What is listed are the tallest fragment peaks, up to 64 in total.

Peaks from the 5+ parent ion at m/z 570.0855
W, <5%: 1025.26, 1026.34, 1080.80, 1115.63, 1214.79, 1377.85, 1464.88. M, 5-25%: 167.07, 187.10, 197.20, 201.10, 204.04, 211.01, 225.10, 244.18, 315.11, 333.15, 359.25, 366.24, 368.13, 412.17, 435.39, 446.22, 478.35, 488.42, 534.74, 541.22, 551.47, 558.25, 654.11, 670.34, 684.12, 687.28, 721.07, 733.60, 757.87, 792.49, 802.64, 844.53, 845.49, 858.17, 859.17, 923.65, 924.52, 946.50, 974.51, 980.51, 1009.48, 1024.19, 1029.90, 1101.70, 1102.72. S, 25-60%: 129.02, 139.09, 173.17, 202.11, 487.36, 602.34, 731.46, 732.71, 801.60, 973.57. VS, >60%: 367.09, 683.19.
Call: AGEGNEEISNMIHSYIKEIEDLRAK - very strong, 99%
Molecular formula: C121H196N34O43S; Theoretical neutral mass: 2845.3916 Da; Mass error: -0.2 ppm; Intensity explained: 56%; Cleavages seen: 18 of 24; Taxon: Mus musculus; Residues the ladder does not order: A1-G2, E3-G4, N5-E6, L22-K25
Matched peaks: b2 129.02, y2-NH3 201.10, y4++ 244.18, b4 315.11, y6++ 366.24, b5-NH3 412.17, y4 487.36, y4 M+1 488.42, y13+++ 534.74, b6-NH3 541.22, y9++ 551.47, b6 558.25, y5 602.34, y16+++ 654.11, b7-NH3 670.34, y17+++ 683.19, b7 687.28, y18+++ 721.07, y6 731.46, y13-H2O++ 792.49, y13++ 801.60, y7 844.53, y7 M+1 845.49, y14++ 858.17, y15++ 923.65, y8 973.57, y8 M+1 974.51, y16++ 980.51, y17++ 1024.19, y18++ 1080.80, y9 1101.70, y9 M+1 1102.72, y10 1214.79, y11 1377.85, y12 1464.88

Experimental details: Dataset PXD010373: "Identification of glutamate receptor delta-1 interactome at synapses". Sample origin: Mus musculus. Recorded for this sample: strain: Swiss; material: brain synaptic membrane fraction; time: postnatal day 15; extract: immunoprecipitation, on-bead tryptic digest. Digestion protease: trypsin. Fragment spectra were generated by HCD and measured on Orbitrap Fusion Lumos. Expect fragment mass errors of up to 0.5 m/z.